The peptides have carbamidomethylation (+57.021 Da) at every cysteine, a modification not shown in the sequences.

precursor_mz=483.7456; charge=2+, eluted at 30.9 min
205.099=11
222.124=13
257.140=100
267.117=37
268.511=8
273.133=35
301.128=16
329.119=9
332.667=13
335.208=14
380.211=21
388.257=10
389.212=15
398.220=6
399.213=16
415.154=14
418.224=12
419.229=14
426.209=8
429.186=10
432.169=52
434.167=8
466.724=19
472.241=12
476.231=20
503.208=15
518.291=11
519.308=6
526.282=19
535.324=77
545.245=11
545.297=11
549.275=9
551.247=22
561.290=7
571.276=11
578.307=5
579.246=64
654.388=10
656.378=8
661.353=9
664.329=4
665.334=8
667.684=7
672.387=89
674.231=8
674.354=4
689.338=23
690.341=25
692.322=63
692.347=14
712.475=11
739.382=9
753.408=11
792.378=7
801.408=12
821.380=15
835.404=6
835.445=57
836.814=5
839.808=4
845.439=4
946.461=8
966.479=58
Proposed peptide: MYHFLQK
How sure: 0.98
Modifications: none; Formula: C46H67N11O10S; Monoisotopic mass: 965.4793 Da; Precursor error: -2.8 ppm; Share of listed intensity explained: 41%; Bond coverage: 5 of 6; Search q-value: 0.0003
Identified fragments:
| m/z | ion |
|---|---|
| 267.117 | a2 |
| 388.257 | y3 |
| 398.220 | int(HFL) |
| 418.224 | y6^2 |
| 432.169 | b3 |
| 518.291 | y4-NH3 |
| 535.324 | y4 |
| 551.247 | a4 |
| 579.246 | b4 |
| 664.329 | a5 |
| 672.387 | y5 |
| 692.322 | b5 |
| 835.445 | y6 |

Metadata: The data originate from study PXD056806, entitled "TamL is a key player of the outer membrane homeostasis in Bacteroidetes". Species of origin: Flavobacterium johnsoniae. Peptides were produced with trypsin as the protease. For these measurements the instrument was timsTOF Pro.